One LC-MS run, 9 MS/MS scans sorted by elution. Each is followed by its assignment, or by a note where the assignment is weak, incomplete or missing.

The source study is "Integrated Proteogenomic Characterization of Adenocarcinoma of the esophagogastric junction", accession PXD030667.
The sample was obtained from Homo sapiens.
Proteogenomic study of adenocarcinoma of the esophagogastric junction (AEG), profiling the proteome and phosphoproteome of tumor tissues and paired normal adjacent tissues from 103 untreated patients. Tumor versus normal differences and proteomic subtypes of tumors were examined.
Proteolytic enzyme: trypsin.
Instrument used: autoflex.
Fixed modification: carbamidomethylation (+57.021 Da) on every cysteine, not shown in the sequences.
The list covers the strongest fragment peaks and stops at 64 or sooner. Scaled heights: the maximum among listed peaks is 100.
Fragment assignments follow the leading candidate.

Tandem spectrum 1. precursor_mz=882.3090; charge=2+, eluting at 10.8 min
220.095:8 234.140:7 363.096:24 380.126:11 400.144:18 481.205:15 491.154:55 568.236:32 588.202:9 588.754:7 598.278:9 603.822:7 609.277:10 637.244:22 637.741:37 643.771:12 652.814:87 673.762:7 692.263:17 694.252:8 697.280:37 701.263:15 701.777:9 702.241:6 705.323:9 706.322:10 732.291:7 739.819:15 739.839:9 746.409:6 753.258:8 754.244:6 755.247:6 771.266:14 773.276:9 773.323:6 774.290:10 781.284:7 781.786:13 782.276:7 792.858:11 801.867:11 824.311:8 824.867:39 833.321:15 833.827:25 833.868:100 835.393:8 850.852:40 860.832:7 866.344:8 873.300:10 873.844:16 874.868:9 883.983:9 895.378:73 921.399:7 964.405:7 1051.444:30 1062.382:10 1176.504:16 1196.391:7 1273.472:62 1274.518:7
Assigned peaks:
ion	m/z
y_4+	481.205
y_5+ +S	568.236
y_6+ +E	697.280
y_8+ +PT	895.378
y_9+ +S[Phospho]	1062.382
y_11+ +PN	1273.472
y_11++	637.244
y_12++ +Q	701.263
y_13++ +C	781.284
b_3+ +SDC	363.096
b_4+ +Q	491.154
b_5+ +P	588.202
b_6+ +N	702.241
b_10+	1196.391
y_9-H3PO4+	964.405
y_12-H2O++	692.263
y_13-H3PO4++	732.291
b_7-H3PO4+	771.266
precursor-H3PO4++	833.321
precursor-H2O++	873.300
y_13++ 13C	781.786
precursor-H3PO4++ 13C	833.827
First choice: SDCQPNS[Phospho]PTESCSSK
P(correct): 0.99

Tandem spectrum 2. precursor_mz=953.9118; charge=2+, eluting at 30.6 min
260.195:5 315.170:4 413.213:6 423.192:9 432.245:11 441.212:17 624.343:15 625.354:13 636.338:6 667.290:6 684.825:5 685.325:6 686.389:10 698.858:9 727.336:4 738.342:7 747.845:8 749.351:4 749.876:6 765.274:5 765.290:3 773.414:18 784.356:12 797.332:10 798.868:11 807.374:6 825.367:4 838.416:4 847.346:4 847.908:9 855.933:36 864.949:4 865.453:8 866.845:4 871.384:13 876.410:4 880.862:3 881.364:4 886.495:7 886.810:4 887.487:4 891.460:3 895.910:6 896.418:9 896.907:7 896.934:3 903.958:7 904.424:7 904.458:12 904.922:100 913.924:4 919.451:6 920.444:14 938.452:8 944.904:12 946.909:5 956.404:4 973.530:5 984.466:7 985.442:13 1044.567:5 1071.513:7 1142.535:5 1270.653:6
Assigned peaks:
ion	m/z
y_2+ +LK	260.195
y_4+ +GD	432.245
y_6+ +S[Phospho]K	727.336
y_7+ +G	784.356
y_8+ +S	871.384
y_9+ +I	984.466
y_10+ +S	1071.513
y_11+ +A	1142.535
y_13++ +PE	684.825
y_16++ +TGS[Phospho]	847.346
y_17++ +V	896.907
b_4+	315.170
b_8+	765.274
b_18++	880.862
y_7-H3PO4+	686.389
y_8-H3PO4+	773.414
y_9-H3PO4+	886.495
y_10-H3PO4+	973.530
y_11-H3PO4+	1044.567
y_13-H3PO4+	1270.653
y_15-H3PO4++	747.845
y_17-H3PO4++	847.908
y_18-H3PO4++	876.410
b_6-H3PO4+	441.212
b_9-H3PO4+	738.342
b_10-H3PO4+	825.367
b_11-H3PO4+	938.452
precursor-H3PO4++	904.922
precursor-H2O++	944.904
y_13++ 13C	685.325
b_18++ 13C	881.364
First choice: GGVTGS[Phospho]PEASISGS[Phospho]KGDLK
P(correct): 0.95

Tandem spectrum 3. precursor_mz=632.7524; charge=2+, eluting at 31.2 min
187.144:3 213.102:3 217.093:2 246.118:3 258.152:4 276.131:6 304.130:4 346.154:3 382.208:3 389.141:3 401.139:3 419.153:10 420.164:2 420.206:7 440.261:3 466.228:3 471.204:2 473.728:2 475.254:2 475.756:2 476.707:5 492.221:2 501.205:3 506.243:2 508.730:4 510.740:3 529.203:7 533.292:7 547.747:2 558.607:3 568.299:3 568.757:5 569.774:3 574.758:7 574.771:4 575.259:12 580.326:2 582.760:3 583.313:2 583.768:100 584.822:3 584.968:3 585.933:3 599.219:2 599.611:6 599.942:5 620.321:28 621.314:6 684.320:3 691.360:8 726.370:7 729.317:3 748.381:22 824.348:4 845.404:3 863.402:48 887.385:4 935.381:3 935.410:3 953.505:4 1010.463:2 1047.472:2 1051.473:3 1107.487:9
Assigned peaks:
ion	m/z
y_4+	420.206
y_5+ +L	533.292
y_6+ +S	620.321
y_7+ +A	691.360
y_8+ +G	748.381
y_9+ +D	863.402
y_10+ +F	1010.463
y_9-H2O+	845.404
b_3-H3PO4+	304.130
b_4-H3PO4+	419.153
precursor-H3PO4++	583.768
First choice: S[Phospho]SFDGASLASDK
P(correct): 0.75
Runners-up: SS[Phospho]FDGASLASDK [0.25]
Same sequence; the site is what is uncertain.

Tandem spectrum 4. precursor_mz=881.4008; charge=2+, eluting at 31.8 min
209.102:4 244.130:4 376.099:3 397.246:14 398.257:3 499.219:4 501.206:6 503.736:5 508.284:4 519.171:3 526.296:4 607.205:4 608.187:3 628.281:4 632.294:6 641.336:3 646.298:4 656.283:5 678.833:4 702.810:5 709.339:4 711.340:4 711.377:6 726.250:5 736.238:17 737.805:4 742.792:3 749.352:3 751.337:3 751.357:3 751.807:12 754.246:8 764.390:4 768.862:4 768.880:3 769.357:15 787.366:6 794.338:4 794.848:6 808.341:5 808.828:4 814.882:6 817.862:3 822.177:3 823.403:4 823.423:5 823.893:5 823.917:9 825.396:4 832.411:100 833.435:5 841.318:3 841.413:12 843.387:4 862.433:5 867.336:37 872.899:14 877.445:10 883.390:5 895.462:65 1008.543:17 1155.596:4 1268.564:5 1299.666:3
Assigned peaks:
ion	m/z
y_4+	526.296
y_6+ +AN	711.377
y_8+ +PS	895.462
y_9+ +L	1008.543
y_10+ +F	1155.596
y_12+ +GS	1299.666
b_2+ +HA	209.102
b_3+ +S[Phospho]	376.099
b_7+	754.246
b_8+ +L	867.336
b_14++	751.807
b_15++ +L	808.341
y_4-H2O+	508.284
y_8-H2O+	877.445
y_12-H2O++	641.336
b_7-H3PO4+	656.283
b_7-H2O+	736.238
b_8-H3PO4+	769.357
b_14-H3PO4++	702.810
b_14-H2O++	742.792
precursor-H3PO4++	832.411
First choice: HAS[Phospho]SGSFLPSANEHLK
P(correct): 0.90
Runners-up: HASS[Phospho]GSFLPSANEHLK [0.10]
Same sequence; the site is what is uncertain.

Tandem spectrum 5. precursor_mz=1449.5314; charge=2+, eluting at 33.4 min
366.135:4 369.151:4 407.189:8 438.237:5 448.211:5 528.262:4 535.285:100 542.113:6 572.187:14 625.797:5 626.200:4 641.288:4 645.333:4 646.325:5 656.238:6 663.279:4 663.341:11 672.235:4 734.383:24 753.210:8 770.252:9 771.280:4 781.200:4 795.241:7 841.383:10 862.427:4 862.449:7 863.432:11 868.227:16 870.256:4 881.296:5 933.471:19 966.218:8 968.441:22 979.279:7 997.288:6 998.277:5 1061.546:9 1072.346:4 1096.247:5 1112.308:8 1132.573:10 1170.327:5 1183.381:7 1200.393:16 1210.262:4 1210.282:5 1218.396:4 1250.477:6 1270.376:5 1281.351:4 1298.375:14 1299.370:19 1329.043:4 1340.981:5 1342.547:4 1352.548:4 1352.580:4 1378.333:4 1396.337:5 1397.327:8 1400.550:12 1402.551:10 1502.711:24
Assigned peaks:
ion	m/z
y_4+	438.237
y_5+ +P	535.285
y_6+ +Q	663.341
y_7+ +A	734.383
y_8+ +Q	862.449
y_9+ +A	933.471
y_10+ +Q	1061.546
y_11+ +A	1132.573
y_15+	1502.711
b_5+	542.113
b_8+ +QT[Phospho]D	966.218
b_10+ +ED	1210.282
b_12+ +GE	1396.337
y_6-H2O+	645.333
y_6-NH3+	646.325
b_6-H3PO4+	572.187
b_7-H3PO4+	753.210
b_8-H3PO4+	868.227
b_9-H3PO4+	997.288
b_10-H3PO4+	1112.308
b_12-H3PO4+	1298.375
b_12-H2O+	1378.333
precursor-H3PO4++	1400.550
b_12-H3PO4+ 13C	1299.370
First choice: S[Phospho]GDSDQT[Phospho]DEDGEPGSEAQAQAQPFGSK
P(correct): 0.60
Runners-up: SGDS[Phospho]DQT[Phospho]DEDGEPGSEAQAQAQPFGSK [0.30]; S[Phospho]GDS[Phospho]DQTDEDGEPGSEAQAQAQPFGSK [0.05]
Same sequence; the site is what is uncertain.

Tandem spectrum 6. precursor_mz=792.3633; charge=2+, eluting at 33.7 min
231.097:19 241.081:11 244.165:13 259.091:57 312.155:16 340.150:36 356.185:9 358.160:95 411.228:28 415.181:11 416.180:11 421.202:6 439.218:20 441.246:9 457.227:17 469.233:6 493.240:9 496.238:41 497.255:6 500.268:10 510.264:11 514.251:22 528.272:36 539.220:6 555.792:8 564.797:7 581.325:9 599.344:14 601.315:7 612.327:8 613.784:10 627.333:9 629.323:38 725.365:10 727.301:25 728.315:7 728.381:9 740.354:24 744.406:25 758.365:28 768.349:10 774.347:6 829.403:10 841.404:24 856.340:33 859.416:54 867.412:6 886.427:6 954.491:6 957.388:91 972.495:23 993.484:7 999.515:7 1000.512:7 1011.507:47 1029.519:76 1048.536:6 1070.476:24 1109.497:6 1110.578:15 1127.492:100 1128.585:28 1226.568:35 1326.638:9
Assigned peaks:
ion	m/z
y_2+ +PK	244.165
y_4+ +S[Phospho]Q	539.220
y_6+ +TS	727.301
y_7+ +E	856.340
y_8+ +T	957.388
y_9+ +L	1070.476
y_10+ +G	1127.492
y_11+ +V	1226.568
y_11++	613.784
b_2+ +EE	259.091
b_3+ +V	358.160
b_4+ +V	457.227
b_5+ +G	514.251
b_6+ +L	627.333
b_7+ +T	728.381
y_4-H3PO4+	441.246
y_5-H3PO4+	528.272
y_6-H3PO4+	629.323
y_7-H3PO4+	758.365
y_8-H3PO4+	859.416
y_9-H3PO4+	972.495
y_10-H3PO4+	1029.519
y_11-H3PO4+	1128.585
y_11-H3PO4++	564.797
b_2-H2O+	241.081
b_3-H2O+	340.150
b_4-H2O+	439.218
b_5-H2O+	496.238
a_2+	231.097
First choice: EEVVGLTETSS[Phospho]QPK
P(correct): 0.95

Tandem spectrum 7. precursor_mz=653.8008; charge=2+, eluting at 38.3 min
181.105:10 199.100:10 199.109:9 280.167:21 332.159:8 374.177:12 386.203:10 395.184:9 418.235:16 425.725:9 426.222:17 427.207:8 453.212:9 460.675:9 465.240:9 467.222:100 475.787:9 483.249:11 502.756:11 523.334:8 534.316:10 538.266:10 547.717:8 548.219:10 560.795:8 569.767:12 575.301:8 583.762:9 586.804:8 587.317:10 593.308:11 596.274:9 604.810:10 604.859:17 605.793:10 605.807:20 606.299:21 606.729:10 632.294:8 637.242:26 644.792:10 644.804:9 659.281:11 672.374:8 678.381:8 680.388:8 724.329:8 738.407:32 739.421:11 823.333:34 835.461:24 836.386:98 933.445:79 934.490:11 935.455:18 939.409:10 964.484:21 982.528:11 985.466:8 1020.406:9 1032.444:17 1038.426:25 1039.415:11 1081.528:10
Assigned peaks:
ion	m/z
y_7+	836.386
y_8+ +P	933.445
y_8++	467.222
b_3+ +EPF	374.177
b_9+	1032.444
y_7-H3PO4+	738.407
y_8-H3PO4+	835.461
y_8-H3PO4++	418.235
y_9-H3PO4+	982.528
b_4-H2O+	453.212
b_7-H3PO4+	724.329
a_2+	199.109
precursor-H3PO4++	604.810
precursor-H2O++	644.804
int(PPSS[Phospho]PL)	659.281
First choice: EPFPPSS[Phospho]PLQK
P(correct): 0.85
Runners-up: EPFPPS[Phospho]SPLQK [0.10]
Same sequence; the site is what is uncertain.

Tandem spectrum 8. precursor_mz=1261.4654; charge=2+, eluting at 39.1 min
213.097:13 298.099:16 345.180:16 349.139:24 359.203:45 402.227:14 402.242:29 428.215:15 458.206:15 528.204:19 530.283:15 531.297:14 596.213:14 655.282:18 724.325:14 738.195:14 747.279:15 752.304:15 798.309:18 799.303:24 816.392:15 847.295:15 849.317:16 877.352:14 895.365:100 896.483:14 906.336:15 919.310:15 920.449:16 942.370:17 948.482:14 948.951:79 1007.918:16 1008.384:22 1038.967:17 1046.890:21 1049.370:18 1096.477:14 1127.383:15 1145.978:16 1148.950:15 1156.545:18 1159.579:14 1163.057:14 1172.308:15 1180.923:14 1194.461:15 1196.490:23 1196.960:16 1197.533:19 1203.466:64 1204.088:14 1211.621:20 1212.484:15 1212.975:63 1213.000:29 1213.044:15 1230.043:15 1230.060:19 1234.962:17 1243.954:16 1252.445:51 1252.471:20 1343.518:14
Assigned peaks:
ion	m/z
y_3+ +PSR	359.203
y_7+	798.309
y_8+ +P	895.365
y_10+ +WM	1212.484
y_20++	1196.960
b_7+	847.295
b_9+ +SD	1049.370
y_5-NH3+	596.213
y_8-H2O+	877.352
y_9-H2O+	1008.384
y_10-H2O+	1194.461
precursor-H2O++	1252.471
First choice: ECSEFGHSDTCWMPGQSS[Phospho]PSR
P(correct): 0.85
Runners-up: something unlisted [0.15]

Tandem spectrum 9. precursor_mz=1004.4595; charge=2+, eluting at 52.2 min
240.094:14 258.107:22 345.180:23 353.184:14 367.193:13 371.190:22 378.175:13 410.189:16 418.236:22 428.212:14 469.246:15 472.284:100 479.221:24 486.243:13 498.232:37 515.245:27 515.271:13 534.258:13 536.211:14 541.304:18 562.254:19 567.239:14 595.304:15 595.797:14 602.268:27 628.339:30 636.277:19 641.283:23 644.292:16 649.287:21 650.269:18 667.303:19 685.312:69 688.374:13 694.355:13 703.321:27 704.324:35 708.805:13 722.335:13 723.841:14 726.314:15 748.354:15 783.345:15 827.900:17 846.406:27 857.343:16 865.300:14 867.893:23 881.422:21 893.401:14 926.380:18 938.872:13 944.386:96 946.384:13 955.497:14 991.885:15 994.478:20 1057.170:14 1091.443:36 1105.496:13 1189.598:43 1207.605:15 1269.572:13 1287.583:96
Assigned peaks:
ion	m/z
y_4+	472.284
y_6+ +SS[Phospho]	726.314
y_7+ +M	857.343
y_8+ +S	944.386
y_9+ +F	1091.443
y_11+ +PV	1287.583
y_11++	644.292
y_5-H3PO4+	541.304
y_6-H3PO4+	628.339
y_8-H3PO4+	846.406
y_8-H2O+	926.380
y_11-H3PO4+	1189.598
y_11-H2O+	1269.572
y_11-H3PO4++	595.304
b_3-H2O+	258.107
b_4-H2O+	371.190
b_5-H2O+	428.212
b_6-H2O+	515.245
b_7-H2O+	602.268
b_8-H2O+	703.321
First choice: STSLGSSTPVFSMSS[Phospho]PISR
P(correct): 0.85
Runners-up: something unlisted [0.15]